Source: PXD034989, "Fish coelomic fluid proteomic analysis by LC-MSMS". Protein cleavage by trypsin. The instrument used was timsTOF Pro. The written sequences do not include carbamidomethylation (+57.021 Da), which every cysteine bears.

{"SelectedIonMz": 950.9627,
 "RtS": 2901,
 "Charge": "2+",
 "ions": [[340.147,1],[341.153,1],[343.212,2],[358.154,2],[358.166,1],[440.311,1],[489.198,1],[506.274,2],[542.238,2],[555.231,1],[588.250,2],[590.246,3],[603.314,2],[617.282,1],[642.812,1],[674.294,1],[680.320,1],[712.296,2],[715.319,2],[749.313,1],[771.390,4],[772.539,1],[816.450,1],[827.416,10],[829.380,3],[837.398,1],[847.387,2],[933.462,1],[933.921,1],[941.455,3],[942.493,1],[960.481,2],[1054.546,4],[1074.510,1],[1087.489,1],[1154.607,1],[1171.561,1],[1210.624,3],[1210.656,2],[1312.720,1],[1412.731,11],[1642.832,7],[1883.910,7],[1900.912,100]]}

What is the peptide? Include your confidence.
EEVMTTGVLNPSHYPAR, 99%

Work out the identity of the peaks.
340.147 (b3-H2O) | 343.212 (y3) | 358.166 (b3) | 489.198 (b4) | 506.274 (y4) | 590.246 (b5) | 827.416 (y7) | 829.380 (b8-H2O) | 847.387 (b8) | 941.455 (y8) | 960.481 (b9) | 1054.546 (y9) | 1074.510 (b10) | 1171.561 (b11) | 1210.624 (y11) | 1412.731 (y13) | 1642.832 (y15) | 1900.912 (precursor)

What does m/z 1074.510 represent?
At m/z 1074.510 the ion is b10, which denotes the first 10 residues (EEVMTTGVLN), charge 1+.

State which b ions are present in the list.
b3, b4, b5, b8, b9, b10 and b11.

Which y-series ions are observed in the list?
y3, y4, y7, y8, y9, y11, y13 and y15.